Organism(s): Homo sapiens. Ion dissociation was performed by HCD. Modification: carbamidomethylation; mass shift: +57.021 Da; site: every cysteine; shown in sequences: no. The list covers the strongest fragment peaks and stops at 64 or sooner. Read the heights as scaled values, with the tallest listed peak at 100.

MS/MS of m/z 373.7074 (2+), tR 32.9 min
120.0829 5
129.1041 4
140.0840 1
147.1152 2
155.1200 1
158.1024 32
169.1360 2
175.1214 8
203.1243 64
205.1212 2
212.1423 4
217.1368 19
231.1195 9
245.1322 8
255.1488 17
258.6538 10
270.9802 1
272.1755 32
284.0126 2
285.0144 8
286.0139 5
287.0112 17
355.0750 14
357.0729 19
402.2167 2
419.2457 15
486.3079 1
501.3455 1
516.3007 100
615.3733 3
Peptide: MVPFPR, probability 0.99
Mods: none; Molecular formula: C35H55N9O7S; Precursor mass error: +7.7 ppm; Backbone bonds with an ion: 5 of 5; Neutral mass: 745.400 Da; Order not fixed by the main ion series: none
Interpreted peaks: 516.30 (y4); 203.12 (a2); 272.18 (y2); 217.14 (int(PF-CO)); 255.15 (y2-NH3); 419.25 (y3); 258.65 (y4²⁺); 231.12 (b2); 245.13 (int(PF)); 175.12 (y1); 120.08 (imm F); 615.37 (y5); 402.22 (y3-NH3)